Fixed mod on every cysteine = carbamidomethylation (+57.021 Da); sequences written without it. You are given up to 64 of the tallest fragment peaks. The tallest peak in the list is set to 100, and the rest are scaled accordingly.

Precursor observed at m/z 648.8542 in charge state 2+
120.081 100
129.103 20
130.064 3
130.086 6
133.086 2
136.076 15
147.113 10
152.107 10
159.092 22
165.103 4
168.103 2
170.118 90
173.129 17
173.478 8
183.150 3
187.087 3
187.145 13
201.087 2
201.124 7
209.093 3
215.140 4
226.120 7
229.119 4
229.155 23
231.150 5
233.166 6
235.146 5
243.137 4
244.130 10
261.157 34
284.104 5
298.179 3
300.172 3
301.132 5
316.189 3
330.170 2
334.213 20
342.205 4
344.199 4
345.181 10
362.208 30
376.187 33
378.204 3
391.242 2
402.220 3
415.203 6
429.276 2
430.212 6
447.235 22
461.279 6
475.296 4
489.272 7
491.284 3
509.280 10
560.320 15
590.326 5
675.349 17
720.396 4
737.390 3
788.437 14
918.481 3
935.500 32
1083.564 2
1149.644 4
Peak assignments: 147.11 = y1 +K; 261.16 = y2 +N; 447.24 = y3 +W; 560.32 = y4 +L; 675.35 = y5 +D; 788.44 = y6 +L; 935.50 = y7 +F; 1149.64 = y8 +K(+86.04); 362.21 = b2 +FK(+86.04); 509.28 = b3 +F; 737.39 = b5 +LD; 129.10 = y1-H2O; 130.09 = y1-NH3; 244.13 = y2-NH3; 430.21 = y3-NH3; 918.48 = y7-NH3; 344.20 = b2-H2O; 345.18 = b2-NH3; 334.21 = a2; 201.12 = int LD-CO; 229.12 = int LD; 300.17 = int LW; 301.13 = int WN; 342.21 = int LDL; 376.19 = int FLD; 415.20 = int DLW; 475.30 = int K(+86.04)FL; 489.27 = int FLDL; 120.08 = imm(F); 159.09 = imm(W)
Proposed peptide: FK(+86.04)FLDLWNK
Probability: 0.90
Mods: hydroxyisobutyrylation on K2
Monoisotopic mass: 1295.6914 Da
Matched intensity: 63%
Cleavages seen: 8 of 8
Order not shown by the fragments: none

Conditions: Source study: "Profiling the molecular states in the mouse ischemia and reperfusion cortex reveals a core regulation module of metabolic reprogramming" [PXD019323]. Organism of origin: Mus musculus. Protease for the digest: trypsin. Spectra were recorded on Q Exactive Plus using HCD fragmentation.